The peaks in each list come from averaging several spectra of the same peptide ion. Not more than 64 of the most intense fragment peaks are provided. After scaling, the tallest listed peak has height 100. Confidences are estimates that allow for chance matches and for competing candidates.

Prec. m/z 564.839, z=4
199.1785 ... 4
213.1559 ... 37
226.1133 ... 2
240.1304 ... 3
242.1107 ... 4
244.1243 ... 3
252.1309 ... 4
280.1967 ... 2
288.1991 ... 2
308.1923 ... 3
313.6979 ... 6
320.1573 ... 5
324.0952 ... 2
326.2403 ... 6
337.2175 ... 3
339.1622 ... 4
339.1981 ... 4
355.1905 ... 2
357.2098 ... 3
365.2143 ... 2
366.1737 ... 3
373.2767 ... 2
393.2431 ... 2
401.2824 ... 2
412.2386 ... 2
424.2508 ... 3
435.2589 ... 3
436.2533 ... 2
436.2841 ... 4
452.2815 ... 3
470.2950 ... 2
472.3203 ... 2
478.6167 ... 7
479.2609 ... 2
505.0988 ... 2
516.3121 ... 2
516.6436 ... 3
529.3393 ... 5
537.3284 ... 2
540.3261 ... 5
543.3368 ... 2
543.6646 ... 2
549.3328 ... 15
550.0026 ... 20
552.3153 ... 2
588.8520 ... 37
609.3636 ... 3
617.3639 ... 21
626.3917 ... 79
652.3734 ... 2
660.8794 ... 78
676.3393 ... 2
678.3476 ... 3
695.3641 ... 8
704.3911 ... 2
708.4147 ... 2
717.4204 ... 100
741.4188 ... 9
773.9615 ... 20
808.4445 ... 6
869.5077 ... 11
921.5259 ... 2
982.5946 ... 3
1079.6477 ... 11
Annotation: {"y14^2": 717.4204, "y6": 626.3917, "y13^2": 660.8794, "y11^2": 588.8520, "b2": 213.1559, "y12^2": 617.3639, "y15^2": 773.9615, "y16^3": 549.3328, "y10": 1079.6477, "y8": 869.5077, "y7": 741.4188, "y14^3": 478.6167, "y6^2": 313.6979, "int(VLI)": 326.2403, "y10^2": 540.3261, "y5": 529.3393, "int(PGAL)": 339.1981, "int(SGP)": 242.1107, "int(SGPP)": 339.1622, "int(PPIK)": 436.2841, "int(GPP)": 252.1309, "y6-NH3": 609.3636, "y9": 982.5946, "int(PGALL)": 452.2815, "y8^2": 435.2589, "int(PPI)": 308.1923, "int(IKD)": 357.2098, "y15^3+i": 516.6436, "int(KD)": 244.1243, "y14-H2O^2": 708.4147, "int(PGA)": 226.1133, "y15^3": 516.3121, "int(ISGP)": 355.1905, "int(GPPI)": 365.2143, "y3": 401.2824, "y2": 288.1991, "y4": 472.3203}
Candidate: VLPDVSVLISGPPIKDPGALLR
Estimated probability: 99%
Elemental formula: C104H178N26O29 | Cleavages seen: 16 of 21 | Order not fixed by the main ion series: V1-L2, P3-S6, L21-R22

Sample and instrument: Origin (species): Zea mays. How were the ions fragmented? By CID.